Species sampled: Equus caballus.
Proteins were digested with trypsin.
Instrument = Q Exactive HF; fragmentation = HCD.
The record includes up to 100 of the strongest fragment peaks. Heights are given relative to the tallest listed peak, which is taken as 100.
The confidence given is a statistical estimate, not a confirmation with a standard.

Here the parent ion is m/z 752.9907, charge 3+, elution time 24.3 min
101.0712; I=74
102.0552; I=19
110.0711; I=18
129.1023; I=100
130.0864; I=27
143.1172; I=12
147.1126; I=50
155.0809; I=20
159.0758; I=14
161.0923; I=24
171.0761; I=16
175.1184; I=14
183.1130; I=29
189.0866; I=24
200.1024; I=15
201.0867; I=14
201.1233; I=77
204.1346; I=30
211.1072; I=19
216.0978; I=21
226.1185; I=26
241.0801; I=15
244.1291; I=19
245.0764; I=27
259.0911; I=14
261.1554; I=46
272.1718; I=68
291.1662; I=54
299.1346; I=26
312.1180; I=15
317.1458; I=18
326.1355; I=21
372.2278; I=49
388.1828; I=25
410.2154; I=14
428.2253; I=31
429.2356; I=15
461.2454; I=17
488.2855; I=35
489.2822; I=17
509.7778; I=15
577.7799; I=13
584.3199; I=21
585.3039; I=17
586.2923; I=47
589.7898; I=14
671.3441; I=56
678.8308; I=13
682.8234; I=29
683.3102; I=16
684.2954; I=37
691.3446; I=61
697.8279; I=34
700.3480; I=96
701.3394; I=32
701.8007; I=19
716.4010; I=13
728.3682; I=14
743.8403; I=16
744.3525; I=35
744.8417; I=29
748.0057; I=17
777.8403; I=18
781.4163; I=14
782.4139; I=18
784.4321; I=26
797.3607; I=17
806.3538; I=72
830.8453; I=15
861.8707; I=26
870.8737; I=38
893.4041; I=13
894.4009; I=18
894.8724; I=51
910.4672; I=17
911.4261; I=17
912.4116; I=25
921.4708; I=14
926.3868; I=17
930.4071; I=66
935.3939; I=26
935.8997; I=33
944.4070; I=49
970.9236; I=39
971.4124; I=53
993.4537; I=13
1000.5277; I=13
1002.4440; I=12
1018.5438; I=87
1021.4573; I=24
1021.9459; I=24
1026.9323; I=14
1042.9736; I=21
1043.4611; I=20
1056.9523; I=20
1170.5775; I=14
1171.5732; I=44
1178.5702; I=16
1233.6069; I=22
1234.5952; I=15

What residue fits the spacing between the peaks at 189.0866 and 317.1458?
The gap comes to 128.0592. The residue that fits is glutamine (Q), residue mass 128.0586.

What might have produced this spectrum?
{"TSQAEEGC(cam)SEC(cam)PHLSGVHSGK": "confident, 99%"}

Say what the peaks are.
101.0712 imm Q | 102.0552 imm E | 110.0711 imm H | 129.1023 y1-H2O | 130.0864 y1-NH3 | 147.1126 y1 | 161.0923 a2 | 171.0761 b2-H2O | 189.0866 b2 | 204.1346 y2 | 226.1185 int(SGV-H2O) | 244.1291 int(SGV) | 291.1662 y3 | 299.1346 b3-H2O | 317.1458 b3 | 388.1828 b4 | 410.2154 y4-H2O | 428.2253 y4 | 461.2454 y9^2+ | 509.7778 y10^2+ | 584.3199 y6 | 589.7898 y11^2+ | 671.3441 y7 | 697.8279 y13^2+ | 777.8403 y14^2+ | 784.4321 y8 | 806.3538 y15^2+ | 861.8707 y16-H2O^2+ | 870.8737 y16^2+ | 926.3868 y17-H2O^2+ | 935.3939 y17^2+ | 935.8997 y17^2+ 13C | 970.9236 y18^2+ | 1000.5277 y10-H2O | 1018.5438 y10 | 1178.5702 y11

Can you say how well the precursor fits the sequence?
The deviation from the calculated m/z of 752.9918 is -1.4 ppm.